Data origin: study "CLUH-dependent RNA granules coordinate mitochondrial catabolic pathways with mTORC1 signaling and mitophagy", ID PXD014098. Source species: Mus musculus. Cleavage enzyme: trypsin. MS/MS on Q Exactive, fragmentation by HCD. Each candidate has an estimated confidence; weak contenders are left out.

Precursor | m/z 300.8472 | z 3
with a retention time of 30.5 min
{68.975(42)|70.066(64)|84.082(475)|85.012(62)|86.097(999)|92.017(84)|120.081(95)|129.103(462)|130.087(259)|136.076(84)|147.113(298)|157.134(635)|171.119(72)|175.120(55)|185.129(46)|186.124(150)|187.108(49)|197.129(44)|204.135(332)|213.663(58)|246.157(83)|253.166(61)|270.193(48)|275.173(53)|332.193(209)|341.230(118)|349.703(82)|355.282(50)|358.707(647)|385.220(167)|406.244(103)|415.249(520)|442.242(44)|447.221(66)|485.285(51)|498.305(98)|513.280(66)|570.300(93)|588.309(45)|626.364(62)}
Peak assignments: 147.113 is y_1; 204.135 is y_2; 275.173 is y_3; 332.193 is y_4; 447.221 is y_5; 358.707 is y_7++; 415.249 is y_8++; 185.129 is b_2; 341.230 is b_3; 171.119 is b_3++; 626.364 is b_6; 129.103 is y_1-H2O; 130.087 is y_1-NH3; 186.124 is y_2-H2O; 187.108 is y_2-NH3; 349.703 is y_7-H2O++; 406.244 is y_8-H2O++; 157.134 is a_2; 270.193 is IR internal; 385.220 is RID internal; 442.242 is RIDG internal; 498.305 is IRID internal; 84.082 is imm K-NH3; 86.097 is imm L/I
First choice: AIRIDGAGK, probability 99%
Chemical formula: C38H69N13O12; Theoretical neutral mass: 899.5189 Da; Error: +1.0 ppm; Matched intensity: 85%; Cleavages seen: 8 of 8; Source protein: Torsin-1A-interacting protein 1 (Tor1aip1, Q921T2); Organism: Mus musculus; Observed mass: 899.520 Da; Order taken from the database: none